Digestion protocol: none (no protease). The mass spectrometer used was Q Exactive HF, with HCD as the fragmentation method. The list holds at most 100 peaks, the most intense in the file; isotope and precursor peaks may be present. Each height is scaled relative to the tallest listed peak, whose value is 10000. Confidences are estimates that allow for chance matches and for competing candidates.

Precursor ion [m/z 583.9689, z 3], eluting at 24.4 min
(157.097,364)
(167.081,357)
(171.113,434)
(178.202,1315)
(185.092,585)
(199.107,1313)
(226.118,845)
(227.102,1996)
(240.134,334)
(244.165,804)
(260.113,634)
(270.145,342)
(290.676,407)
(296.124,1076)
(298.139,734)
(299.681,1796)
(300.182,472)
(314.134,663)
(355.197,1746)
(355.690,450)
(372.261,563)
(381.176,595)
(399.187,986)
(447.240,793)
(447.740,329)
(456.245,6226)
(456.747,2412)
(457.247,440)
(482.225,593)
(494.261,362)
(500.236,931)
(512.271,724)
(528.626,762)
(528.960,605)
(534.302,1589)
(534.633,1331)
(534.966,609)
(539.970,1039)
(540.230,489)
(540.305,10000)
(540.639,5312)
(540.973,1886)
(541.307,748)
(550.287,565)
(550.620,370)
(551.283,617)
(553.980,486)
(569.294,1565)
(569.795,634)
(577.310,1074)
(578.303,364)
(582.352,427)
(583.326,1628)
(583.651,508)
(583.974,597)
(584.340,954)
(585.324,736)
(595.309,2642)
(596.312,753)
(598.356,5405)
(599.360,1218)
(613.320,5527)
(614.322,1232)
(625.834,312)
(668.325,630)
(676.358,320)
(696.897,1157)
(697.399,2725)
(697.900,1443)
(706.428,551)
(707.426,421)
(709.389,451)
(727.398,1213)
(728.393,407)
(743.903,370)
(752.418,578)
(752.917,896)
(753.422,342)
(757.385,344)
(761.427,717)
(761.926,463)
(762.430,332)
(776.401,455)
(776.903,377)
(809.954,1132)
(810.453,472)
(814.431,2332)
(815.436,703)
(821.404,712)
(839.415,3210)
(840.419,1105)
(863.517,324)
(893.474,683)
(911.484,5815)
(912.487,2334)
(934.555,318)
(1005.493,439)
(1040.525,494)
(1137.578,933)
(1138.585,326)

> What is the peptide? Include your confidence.
TPAETLPEPSEPEKPK
ID confidence: confident

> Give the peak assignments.
456.25 y8(2+) | 911.48 y8 | 613.32 b6 | 598.36 y5 | 839.42 b8 | 595.31 b6-H2O | 456.75 y8(2+) iso1 | 912.49 y8 iso1 | 814.43 y7 | 227.10 internal-PE | 299.68 y5(2+) | 355.20 y6-H2O(2+) | 569.29 y10(2+) | 199.11 b2 | 614.32 b6 iso1 | 599.36 y5 iso1 | 727.40 y6 | 840.42 b8 iso1 | 296.12 internal-EPS-H2O | 399.19 b4 | 1137.58 y10 | 500.24 b5 | 244.17 y2 | 447.24 y8-H2O(2+) | 596.31 b6-H2O iso1 | 585.32 a6 | 298.14 internal-PAE | 512.27 internal-PAETL | 821.40 b8-H2O | 815.44 y7 iso1 | 893.47 y8-H2O | 314.13 internal-EPS | 569.80 y10(2+) iso1 | 668.33 internal-PSEPEK | 381.18 b4-H2O | 482.23 b5-H2O | 185.09 internal-PS | 550.29 y15(3+) | 372.26 y3 | 1040.53 y9 | 540.23 internal-PEPSE | 300.18 y5(2+) iso1 | 776.40 y14(2+) | 709.39 y6-H2O | 355.69 y6-NH3(2+) | 457.25 y8(2+) iso2 | 1005.49 b10-H2O | 171.11 a2 | 290.68 y5-H2O(2+) | 776.90 y14(2+) iso1 | 550.62 y15(3+) iso1 | 157.10 internal-PS-CO | 167.08 internal-PS-H2O | 270.15 b3 | 447.74 y8-H2O(2+) iso1 | 1138.59 y10 iso1 | 676.36 y12(2+) | 625.83 y11(2+)